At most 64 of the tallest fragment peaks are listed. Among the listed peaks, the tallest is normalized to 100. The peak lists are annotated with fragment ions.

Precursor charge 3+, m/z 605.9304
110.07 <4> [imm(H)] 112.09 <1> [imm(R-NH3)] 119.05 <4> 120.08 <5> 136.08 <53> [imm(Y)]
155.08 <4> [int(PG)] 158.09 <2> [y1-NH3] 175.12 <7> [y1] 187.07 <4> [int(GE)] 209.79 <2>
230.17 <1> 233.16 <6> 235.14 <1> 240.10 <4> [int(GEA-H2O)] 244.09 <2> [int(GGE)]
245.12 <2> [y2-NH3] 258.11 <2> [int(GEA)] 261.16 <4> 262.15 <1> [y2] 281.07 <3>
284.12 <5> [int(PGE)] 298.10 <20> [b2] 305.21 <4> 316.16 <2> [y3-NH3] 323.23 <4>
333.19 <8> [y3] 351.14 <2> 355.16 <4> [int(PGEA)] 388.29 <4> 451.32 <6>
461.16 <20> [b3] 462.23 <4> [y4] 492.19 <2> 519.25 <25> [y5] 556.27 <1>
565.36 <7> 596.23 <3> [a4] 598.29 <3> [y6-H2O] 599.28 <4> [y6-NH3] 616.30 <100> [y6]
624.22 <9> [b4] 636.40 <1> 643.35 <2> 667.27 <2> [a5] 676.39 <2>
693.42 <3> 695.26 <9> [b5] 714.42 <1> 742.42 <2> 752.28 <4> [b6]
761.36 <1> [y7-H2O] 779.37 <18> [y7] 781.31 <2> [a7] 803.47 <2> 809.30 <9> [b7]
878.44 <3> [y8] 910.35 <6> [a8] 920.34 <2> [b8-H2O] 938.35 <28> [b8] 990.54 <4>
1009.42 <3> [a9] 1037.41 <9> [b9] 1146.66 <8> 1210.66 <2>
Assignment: C(+57.02)HYYAGGEVYPGEASR
Estimated confidence: confident, 99%
PTMs: carbamidomethylation on C1; Formula: C79H110N22O26S; Monoisotopic mass: 1814.7682 Da; Precursor mass error: +0.6 ppm; Bond coverage: 14 of 15; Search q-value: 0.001

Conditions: Sample origin: Python bivittatus. Recorded for this sample: material: heart ventricle tissue; mixed: pooled feeding timepoints (TMT multiplex). Protein digestion was performed with trypsin. Recorded on Q Exactive HF-X. Note that fragments of known charge are reported as if singly charged.